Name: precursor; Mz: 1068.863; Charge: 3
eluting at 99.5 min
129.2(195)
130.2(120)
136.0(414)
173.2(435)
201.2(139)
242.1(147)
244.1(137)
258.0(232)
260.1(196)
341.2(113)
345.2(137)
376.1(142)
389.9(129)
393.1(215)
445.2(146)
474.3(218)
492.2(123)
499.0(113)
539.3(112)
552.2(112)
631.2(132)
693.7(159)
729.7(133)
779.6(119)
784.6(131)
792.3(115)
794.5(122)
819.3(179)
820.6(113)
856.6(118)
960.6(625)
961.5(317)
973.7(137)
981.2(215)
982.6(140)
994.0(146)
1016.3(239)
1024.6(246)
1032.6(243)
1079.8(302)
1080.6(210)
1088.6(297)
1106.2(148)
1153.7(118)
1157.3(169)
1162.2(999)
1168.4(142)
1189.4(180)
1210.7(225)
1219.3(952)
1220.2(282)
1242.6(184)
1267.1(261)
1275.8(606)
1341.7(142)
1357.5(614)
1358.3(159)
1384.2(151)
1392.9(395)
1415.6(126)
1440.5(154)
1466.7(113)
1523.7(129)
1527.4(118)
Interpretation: SLGYAYINFQQPADAERALDTMNFEVIK (probable, 90%)
Mods: none | Formula: C144H218N36O45S | Share of listed intensity explained: 52% | Neutral mass: 3203.567 Da | Order taken from the database: S1-L2, P12-D14, E16-D20, T21-V26, I27-K28
What each peak is:
mz,ion
136.0,imm(Y)
173.2,a2
201.2,b2
242.1,y2-H2O
258.0,b3
260.1,y2
341.2,y3-H2O
393.1,a4
492.2,b5
819.3,y14++
820.6,b15++
960.6,y17++
981.2,y8
1024.6,y18++
1088.6,y19++
1157.3,b10
1162.2,y20++
1219.3,y21++
1275.8,y22++
1357.5,y23++
1392.9,y24++

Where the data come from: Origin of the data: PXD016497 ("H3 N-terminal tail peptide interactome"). The sample was obtained from Xenopus laevis. Conditions of this sample: material: egg extract; extract: biotinylated H3.3 N-terminal tail peptide pull-down, streptavidin beads. Protease for the digest: trypsin. Fragment spectra were generated by HCD and measured on Orbitrap Fusion. Fragment m/z values are accurate only to about 0.5.